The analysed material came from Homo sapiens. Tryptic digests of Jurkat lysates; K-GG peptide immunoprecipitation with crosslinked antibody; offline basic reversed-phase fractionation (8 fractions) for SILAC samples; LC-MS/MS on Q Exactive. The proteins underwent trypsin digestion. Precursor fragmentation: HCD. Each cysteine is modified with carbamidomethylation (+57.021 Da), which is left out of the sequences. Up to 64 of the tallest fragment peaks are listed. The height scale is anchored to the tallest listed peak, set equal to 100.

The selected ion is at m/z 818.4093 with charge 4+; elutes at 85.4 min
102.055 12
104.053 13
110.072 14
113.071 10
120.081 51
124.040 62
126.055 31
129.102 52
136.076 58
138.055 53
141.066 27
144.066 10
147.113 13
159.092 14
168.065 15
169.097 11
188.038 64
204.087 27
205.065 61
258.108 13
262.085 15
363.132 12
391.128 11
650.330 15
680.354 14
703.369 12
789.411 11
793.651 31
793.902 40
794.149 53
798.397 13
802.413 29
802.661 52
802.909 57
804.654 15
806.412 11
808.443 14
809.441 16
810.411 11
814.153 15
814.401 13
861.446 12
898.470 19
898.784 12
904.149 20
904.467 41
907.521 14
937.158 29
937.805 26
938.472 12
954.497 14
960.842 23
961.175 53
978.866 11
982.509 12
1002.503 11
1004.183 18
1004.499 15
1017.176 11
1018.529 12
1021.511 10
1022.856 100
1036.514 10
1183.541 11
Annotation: y1 +K at 147.113, y5 at 680.354, y6 +K at 808.443, y7 +V at 907.521, y13++ at 789.411, y16++ +EEK at 982.509, y21+++ at 861.446, y22+++ +Q at 904.149, y23+++ +V at 937.158, y24+++ +A at 960.842, y26+++ +GE at 1022.856, b2 +GM(+15.99) at 205.065, b3 +G at 262.085, b4 +E at 391.128, y1-H2O at 129.102, b2-CH4SO at 141.066, a4 at 363.132, precursor-CH4SO++++ at 802.413, precursor-NH3++++ at 814.153, int GEA at 258.108, imm E at 102.055, imm M at 104.053, imm F at 120.081, imm Y at 136.076, precursor-CH4SO++++ isotope at 802.661, precursor-CH4SO++++ 2nd isotope at 802.909, precursor-NH3++++ isotope at 814.401, y24+++ isotope at 961.175
ID: GM(+15.99)GEAVQEFVDKEEKDAIEELVKYQLEK (confidence 0.90)
Calculated monoisotopic mass: 3269.6013 Da; Precursor error: +2.1 ppm; Explained intensity: 51%; Bonds covered: 12 of 27; Stretches of unproven order: G1-M2, E8-K12, E13-K15, D16-L21, Y24-E27